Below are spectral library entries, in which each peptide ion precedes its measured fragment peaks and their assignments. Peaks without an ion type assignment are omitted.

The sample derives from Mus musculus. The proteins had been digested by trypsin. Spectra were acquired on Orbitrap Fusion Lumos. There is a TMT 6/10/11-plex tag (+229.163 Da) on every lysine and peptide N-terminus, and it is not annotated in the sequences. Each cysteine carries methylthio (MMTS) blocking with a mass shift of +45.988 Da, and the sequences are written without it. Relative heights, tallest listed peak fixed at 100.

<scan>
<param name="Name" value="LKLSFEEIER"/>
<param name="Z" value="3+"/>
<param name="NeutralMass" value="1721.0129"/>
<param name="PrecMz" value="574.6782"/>
<mzs>230.170 175.119 653.394 120.080 102.055 589.374 588.871 450.817 343.254 774.454 417.245 709.936 112.087 407.300 524.351</mzs>
<intensities>100.0 52.0 50.7 42.0 18.7 17.6 15.0 13.1 13.0 13.0 10.8 9.6 9.2 9.2 8.4</intensities>
<ion>"whole tag" "y1" "b7^2" "imm(F)" "imm(E)" "b6^2 M+1" "b6^2" "b4^2" "b1" "b9^2" "y3" "b8^2" "imm(R-NH3)" "b3^2" "b5^2"</ion>
</scan>
Est. probability: 99%

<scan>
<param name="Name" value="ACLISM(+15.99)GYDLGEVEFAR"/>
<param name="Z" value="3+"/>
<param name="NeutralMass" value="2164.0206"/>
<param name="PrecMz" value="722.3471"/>
<mzs>563.288 807.399 676.372 1035.509 920.482 763.404 136.076 450.204 621.335 745.393 967.460 393.224 535.293 522.267 1255.593 175.119 750.377 235.074 903.462 648.377 193.097 292.096 1245.549 591.280 1181.552 910.438 301.207 201.123 229.118 230.170 246.156 1198.572 229.129 336.119 205.064 286.140 217.064 376.198 415.182 187.071 221.092 483.154 846.441 892.428 120.081 279.097 183.112 158.092 422.209 177.069 1017.498</mzs>
<intensities>100.0 99.3 90.4 52.6 47.8 42.9 37.9 34.1 32.5 30.2 21.5 20.0 19.8 18.5 18.0 17.9 16.1 12.9 11.0 10.8 10.7 10.5 10.1 9.9 9.5 8.8 8.2 7.9 7.6 7.5 7.4 7.1 7.1 7.0 6.7 6.2 6.2 6.1 5.8 5.7 4.9 4.5 4.5 4.4 4.4 4.0 3.9 3.8 3.8 3.7 3.6</intensities>
<ion>"b3" "y7" "b4" "y9" "y8" "b5" "imm(Y)" "b2" "y5" "b5-H2O" "b7" "y3" "a3" "y4" "y11" "y1" "y6" "internal SM(+15.99)" "y8-NH3" "a4" "internal GY-CO" "internal SM(+15.99)G" "b9" "y10-NH3^2" "y10-NH3" "b6" "b1" "internal IS" "internal DL" "whole tag" "y2" "y10" "y2-NH3" "internal GYD" "internal M(+15.99)G" "internal DLG" "internal SM(+15.99)-H2O" "y3-NH3" "internal DLGE" "internal GE" "internal GY" "internal M(+15.99)GYD" "b6-CH4SO" "b6-H2O" "imm(F)" "internal YD" "internal IS-H2O" "y1-NH3" "a2" "internal M(+15.99)G-CO" "y9-H2O"</ion>
</scan>
Est. probability: 99%